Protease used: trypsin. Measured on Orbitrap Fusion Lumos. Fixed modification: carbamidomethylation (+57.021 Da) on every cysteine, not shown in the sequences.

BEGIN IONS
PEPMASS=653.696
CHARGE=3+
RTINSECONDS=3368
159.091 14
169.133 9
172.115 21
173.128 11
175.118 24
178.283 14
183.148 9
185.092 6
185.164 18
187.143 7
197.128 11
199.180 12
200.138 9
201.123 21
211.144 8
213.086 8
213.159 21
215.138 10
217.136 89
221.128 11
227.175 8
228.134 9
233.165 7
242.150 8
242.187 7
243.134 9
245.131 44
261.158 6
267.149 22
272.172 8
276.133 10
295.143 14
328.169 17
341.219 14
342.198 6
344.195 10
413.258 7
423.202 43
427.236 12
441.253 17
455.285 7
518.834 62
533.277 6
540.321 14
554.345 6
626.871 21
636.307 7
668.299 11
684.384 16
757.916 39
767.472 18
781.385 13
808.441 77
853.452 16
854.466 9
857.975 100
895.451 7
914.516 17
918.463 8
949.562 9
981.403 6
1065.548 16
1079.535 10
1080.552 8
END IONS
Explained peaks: int PV-CO = 169.133, int VT-CO = 173.128, y1 = 175.118, int PL-CO = 183.148, int LV-CO = 185.164, int PV = 197.128, int VT = 201.123, int PL = 211.144, int LV = 213.159, a2 = 217.136, b2 = 245.131, b4-H2O = 427.236, y9++ = 518.834, y11++ = 626.871, y12++ = 684.384, y13++ = 757.916, y7 = 767.472, y14++ = 808.441, y15++ = 857.975, y16++ = 914.516
Candidate sequences:
* MLVTFDTDLRPLPVSVR (prob. 99%)
Elemental formula: C88H147N23O25S
Calculated monoisotopic mass: 1958.0659 Da
Backbone bonds with an ion: 9 of 16
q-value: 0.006
Observed mass: 1958.066 Da